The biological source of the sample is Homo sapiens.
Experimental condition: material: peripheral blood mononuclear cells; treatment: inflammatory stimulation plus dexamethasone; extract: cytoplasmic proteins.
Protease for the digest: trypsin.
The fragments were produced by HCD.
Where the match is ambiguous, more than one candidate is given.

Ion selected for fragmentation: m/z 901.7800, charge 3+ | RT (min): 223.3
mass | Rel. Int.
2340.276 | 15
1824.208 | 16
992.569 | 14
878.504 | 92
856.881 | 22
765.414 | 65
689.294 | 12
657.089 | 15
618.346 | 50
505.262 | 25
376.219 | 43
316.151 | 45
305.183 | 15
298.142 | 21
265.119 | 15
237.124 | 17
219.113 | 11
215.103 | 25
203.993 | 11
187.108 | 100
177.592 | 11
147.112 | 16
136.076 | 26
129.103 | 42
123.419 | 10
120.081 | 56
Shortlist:
* DVTYEEAKQFAEENGLLFLEASAK at M+1 (prob. 85%)
* another sequence or form (prob. 15%)
Modified residues: none
Monoisotopic mass: 2701.3123 Da
Protein: Ras-related protein Rab-14 (RAB14, P61106)
Protein's organism: Homo sapiens
Ions assigned: immonium F at 120.081, y_1-H2O at 129.103, immonium Y at 136.076, y_1 at 147.112, a_2 at 187.108, b_2 at 215.103, FA internal at 219.113, TY-CO internal at 237.124, TY internal at 265.119, b_3-H2O at 298.142, y_3 at 305.183, b_3 at 316.151, y_4 at 376.219, y_5 at 505.262, y_6 at 618.346, y_7 at 765.414, y_8 at 878.504